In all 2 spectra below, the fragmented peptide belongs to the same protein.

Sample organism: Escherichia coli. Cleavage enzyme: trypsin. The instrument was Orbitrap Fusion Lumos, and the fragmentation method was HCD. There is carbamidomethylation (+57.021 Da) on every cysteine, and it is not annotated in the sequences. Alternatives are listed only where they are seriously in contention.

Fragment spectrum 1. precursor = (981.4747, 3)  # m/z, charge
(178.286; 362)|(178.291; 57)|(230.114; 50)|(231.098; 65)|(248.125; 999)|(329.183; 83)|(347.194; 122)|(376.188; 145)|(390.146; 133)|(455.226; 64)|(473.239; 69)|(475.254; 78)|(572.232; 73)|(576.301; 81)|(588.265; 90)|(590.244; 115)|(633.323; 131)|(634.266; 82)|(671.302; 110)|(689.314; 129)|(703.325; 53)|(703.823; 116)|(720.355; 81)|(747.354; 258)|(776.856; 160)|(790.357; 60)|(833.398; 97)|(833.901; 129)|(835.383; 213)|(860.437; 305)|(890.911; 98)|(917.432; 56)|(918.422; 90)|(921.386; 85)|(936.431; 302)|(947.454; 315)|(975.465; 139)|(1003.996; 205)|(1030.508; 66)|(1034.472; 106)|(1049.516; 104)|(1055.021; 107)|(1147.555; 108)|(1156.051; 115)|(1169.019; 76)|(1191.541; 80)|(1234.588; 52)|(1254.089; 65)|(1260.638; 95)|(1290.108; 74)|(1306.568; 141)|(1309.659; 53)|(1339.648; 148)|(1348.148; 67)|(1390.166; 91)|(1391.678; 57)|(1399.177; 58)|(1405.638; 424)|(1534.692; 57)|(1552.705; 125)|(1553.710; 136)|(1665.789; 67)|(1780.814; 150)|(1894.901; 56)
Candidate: SGMNPFLLDSEDVFIDLLTDSGTGAVTQ
Conf.: confident, 99%
Fragment assignments:
(178.286; 362) "n/a"|(178.291; 57) "n/a"|(230.114; 50) "y2-H2O"|(231.098; 65) "y2-NH3"|(248.125; 999) "y2"|(329.183; 83) "y3-H2O"|(347.194; 122) "y3"|(376.188; 145) "internal FID"|(390.146; 133) "b4"|(455.226; 64) "n/a"|(473.239; 69) "n/a"|(475.254; 78) "y5"|(572.232; 73) "n/a"|(576.301; 81) "y6"|(588.265; 90) "n/a"|(590.244; 115) "n/a"|(633.323; 131) "y7"|(634.266; 82) "b6"|(671.302; 110) "n/a"|(689.314; 129) "n/a"|(703.325; 53) "y8-NH3"|(703.823; 116) "n/a"|(720.355; 81) "y8"|(747.354; 258) "b7"|(776.856; 160) "n/a"|(790.357; 60) "n/a"|(833.398; 97) "n/a"|(833.901; 129) "n/a"|(835.383; 213) "y9"|(860.437; 305) "b8"|(890.911; 98) "n/a"|(917.432; 56) "n/a"|(918.422; 90) "y10-H2O"|(921.386; 85) "n/a"|(936.431; 302) "y10"|(947.454; 315) "n/a"|(975.465; 139) "b9"|(1003.996; 205) "n/a"|(1030.508; 66) "n/a"|(1034.472; 106) "n/a"|(1049.516; 104) "y11"|(1055.021; 107) "n/a"|(1147.555; 108) "n/a"|(1156.051; 115) "n/a"|(1169.019; 76) "n/a"|(1191.541; 80) "b11"|(1234.588; 52) "n/a"|(1254.089; 65) "n/a"|(1260.638; 95) "n/a"|(1290.108; 74) "n/a"|(1306.568; 141) "b12"|(1309.659; 53) "n/a"|(1339.648; 148) "n/a"|(1348.148; 67) "n/a"|(1390.166; 91) "n/a"|(1391.678; 57) "n/a"|(1399.177; 58) "n/a"|(1405.638; 424) "b13"|(1534.692; 57) "b14-H2O"|(1552.705; 125) "b14"|(1553.710; 136) "b14 13C"|(1665.789; 67) "b15"|(1780.814; 150) "b16"|(1894.901; 56) "n/a"

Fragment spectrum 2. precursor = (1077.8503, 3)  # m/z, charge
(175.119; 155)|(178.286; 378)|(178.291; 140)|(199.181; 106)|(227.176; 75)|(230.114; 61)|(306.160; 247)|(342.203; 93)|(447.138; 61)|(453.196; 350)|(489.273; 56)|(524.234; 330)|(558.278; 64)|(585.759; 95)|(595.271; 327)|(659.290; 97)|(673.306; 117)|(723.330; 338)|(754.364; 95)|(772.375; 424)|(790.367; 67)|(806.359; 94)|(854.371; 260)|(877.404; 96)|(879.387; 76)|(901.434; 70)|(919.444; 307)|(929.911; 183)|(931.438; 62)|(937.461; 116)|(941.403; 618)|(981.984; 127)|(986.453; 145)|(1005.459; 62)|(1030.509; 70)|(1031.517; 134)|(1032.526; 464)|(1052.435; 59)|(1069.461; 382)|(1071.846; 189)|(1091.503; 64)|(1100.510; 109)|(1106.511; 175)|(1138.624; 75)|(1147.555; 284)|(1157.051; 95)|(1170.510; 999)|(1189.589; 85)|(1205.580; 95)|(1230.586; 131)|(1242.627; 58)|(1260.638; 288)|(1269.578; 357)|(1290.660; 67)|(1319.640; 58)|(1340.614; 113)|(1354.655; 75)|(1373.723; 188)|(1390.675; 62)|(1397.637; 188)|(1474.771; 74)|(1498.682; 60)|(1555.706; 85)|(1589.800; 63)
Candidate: LLDSEDVFIDLLTDSGTGAVTQSMQAAM(ox)MR
Conf.: probable, 90%
Alternatives: LLDSEDVFIDLLTDSGTGAVTQSMQAAMM(ox)R, unlikely, 5%
Fragment assignments (top candidate):
(175.119; 155) "y1"|(178.286; 378) "n/a"|(178.291; 140) "n/a"|(199.181; 106) "a2"|(227.176; 75) "b2"|(230.114; 61) "internal TQ"|(306.160; 247) "y2"|(342.203; 93) "b3"|(447.138; 61) "internal DSED"|(453.196; 350) "y3"|(489.273; 56) "internal FIDL"|(524.234; 330) "y4"|(558.278; 64) "b5"|(585.759; 95) "y10++"|(595.271; 327) "y5"|(659.290; 97) "n/a"|(673.306; 117) "b6"|(723.330; 338) "y6"|(754.364; 95) "b7-H2O"|(772.375; 424) "b7"|(790.367; 67) "y7-CH4SO"|(806.359; 94) "n/a"|(854.371; 260) "y7"|(877.404; 96) "y8-CH4SO"|(879.387; 76) "y17++"|(901.434; 70) "b8-H2O"|(919.444; 307) "b8"|(929.911; 183) "y18++"|(931.438; 62) "n/a"|(937.461; 116) "n/a"|(941.403; 618) "y8"|(981.984; 127) "n/a"|(986.453; 145) "y19++"|(1005.459; 62) "y9-CH4SO"|(1030.509; 70) "n/a"|(1031.517; 134) "n/a"|(1032.526; 464) "b9"|(1052.435; 59) "y9-NH3"|(1069.461; 382) "y9"|(1071.846; 189) "precursor-H2O+++"|(1091.503; 64) "y21-H2O++"|(1100.510; 109) "y21++"|(1106.511; 175) "y10-CH4SO"|(1138.624; 75) "n/a"|(1147.555; 284) "b10"|(1157.051; 95) "y22++"|(1170.510; 999) "y10"|(1189.589; 85) "n/a"|(1205.580; 95) "y11-CH4SO"|(1230.586; 131) "y23++"|(1242.627; 58) "b11-H2O"|(1260.638; 288) "b11"|(1269.578; 357) "y11"|(1290.660; 67) "n/a"|(1319.640; 58) "n/a"|(1340.614; 113) "y12"|(1354.655; 75) "n/a"|(1373.723; 188) "b12"|(1390.675; 62) "n/a"|(1397.637; 188) "y13"|(1474.771; 74) "b13"|(1498.682; 60) "y14"|(1555.706; 85) "y15"|(1589.800; 63) "b14"

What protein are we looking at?
Tryptophanase (tnaA, Q8XB34).

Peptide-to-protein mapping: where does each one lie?
SGMNPFLLDSEDVFIDLLTDSGTGAVTQ (34-61), LLDSEDVFIDLLTDSGTGAVTQSMQAAMMR (40-69).

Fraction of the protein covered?
The covered part amounts to 36 of 471 residues (8%).